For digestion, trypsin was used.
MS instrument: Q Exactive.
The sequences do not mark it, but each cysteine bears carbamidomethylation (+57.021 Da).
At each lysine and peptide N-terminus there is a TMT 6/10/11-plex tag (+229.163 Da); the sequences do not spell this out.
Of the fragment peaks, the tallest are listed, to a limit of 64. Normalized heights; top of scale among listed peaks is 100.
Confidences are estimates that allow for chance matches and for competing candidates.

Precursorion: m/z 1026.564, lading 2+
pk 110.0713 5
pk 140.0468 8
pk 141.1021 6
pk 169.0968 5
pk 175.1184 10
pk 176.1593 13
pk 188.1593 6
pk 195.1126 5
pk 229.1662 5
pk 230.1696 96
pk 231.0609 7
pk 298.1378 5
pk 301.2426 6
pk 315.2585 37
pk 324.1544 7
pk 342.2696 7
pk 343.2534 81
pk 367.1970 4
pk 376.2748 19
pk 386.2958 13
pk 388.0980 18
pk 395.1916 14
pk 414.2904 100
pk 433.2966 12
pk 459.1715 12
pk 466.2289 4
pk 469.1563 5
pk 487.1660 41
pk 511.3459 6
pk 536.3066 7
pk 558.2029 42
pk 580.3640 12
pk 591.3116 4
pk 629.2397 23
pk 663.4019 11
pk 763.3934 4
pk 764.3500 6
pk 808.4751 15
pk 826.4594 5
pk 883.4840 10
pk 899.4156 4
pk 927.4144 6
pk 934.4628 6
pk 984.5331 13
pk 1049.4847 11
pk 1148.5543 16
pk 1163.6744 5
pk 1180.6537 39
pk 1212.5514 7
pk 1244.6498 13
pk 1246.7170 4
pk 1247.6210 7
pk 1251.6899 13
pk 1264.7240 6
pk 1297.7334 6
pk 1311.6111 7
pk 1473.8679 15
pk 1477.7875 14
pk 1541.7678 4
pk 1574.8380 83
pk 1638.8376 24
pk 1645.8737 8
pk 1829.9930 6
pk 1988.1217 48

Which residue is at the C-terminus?
That is lysine (K).

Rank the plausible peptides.
IAPPEAPVTGYM[Oxidation]FGK 0.99

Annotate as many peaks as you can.
376.27 = y1; 433.30 = y2; 580.36 = y3; 1244.65 = y9; 1638.84 = y13; 343.25 = b1; 414.29 = b2; 511.35 = b3; 808.48 = b6; 663.40 = y4-CH4SO; 826.46 = y5-CH4SO; 883.48 = y6-CH4SO; 984.53 = y7-CH4SO; 1180.65 = y9-CH4SO; 1251.69 = y10-CH4SO; 1477.79 = y12-CH4SO; 1574.84 = y13-CH4SO; 1645.87 = y14-CH4SO; 315.26 = a1; 386.30 = a2; 298.14 = internal PEA; 324.15 = internal PPE; 395.19 = internal APPE; 591.31 = internal PPEAPV; 230.17 = cleaved tag

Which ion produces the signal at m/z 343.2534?
The annotation at m/z 343.2534 is b1, which stands for the first residue (I), charge 1+.

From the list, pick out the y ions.
y1, y2, y3, y9 and y13.